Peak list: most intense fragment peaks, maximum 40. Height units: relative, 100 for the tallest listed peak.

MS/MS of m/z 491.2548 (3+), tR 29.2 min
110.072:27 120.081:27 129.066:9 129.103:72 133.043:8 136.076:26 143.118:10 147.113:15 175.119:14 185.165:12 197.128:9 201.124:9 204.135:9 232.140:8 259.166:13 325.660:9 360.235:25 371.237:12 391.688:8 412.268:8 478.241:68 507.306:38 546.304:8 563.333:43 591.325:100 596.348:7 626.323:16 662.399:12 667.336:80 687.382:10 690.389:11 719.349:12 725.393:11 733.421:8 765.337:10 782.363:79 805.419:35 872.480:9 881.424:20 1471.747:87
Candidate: RYTGIVDC(+57.02)FK(+57.02)R - 0.75
Observed mass: 1470.743 Da
Fragment ions:
  591.325 b5
  1471.747 p
  667.336 y4
  782.363 y5
  478.241 b4
  563.333 a5
  507.306 y3
  805.419 b7
  120.081 F immonium
  136.076 Y immonium
  360.235 y2
  881.424 y6
  175.119 y1
  662.399 a6
  690.389 b6
  765.337 y5-NH3
  325.660 y4-NH3^2+
  133.043 C(cam) immonium
  391.688 y5^2+

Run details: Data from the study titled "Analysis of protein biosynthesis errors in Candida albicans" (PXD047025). The biological material was derived from Candida albicans. Glass-bead lysis, then 12% SDS-PAGE with 8 gel fractions per lane and in-gel tryptic digestion. C18 nanoLC with a 92 min gradient on a Q Exactive, DDA top-10 HCD. Reinjections used exclusion lists of the most abundant peptides. The sample: strain: T0; genotype: wild type; material: cells; medium: YPD; time: exponential phase (OD 1.0-1.5). The enzyme used for digestion was trypsin. Measurements were performed with Q Exactive as the instrument.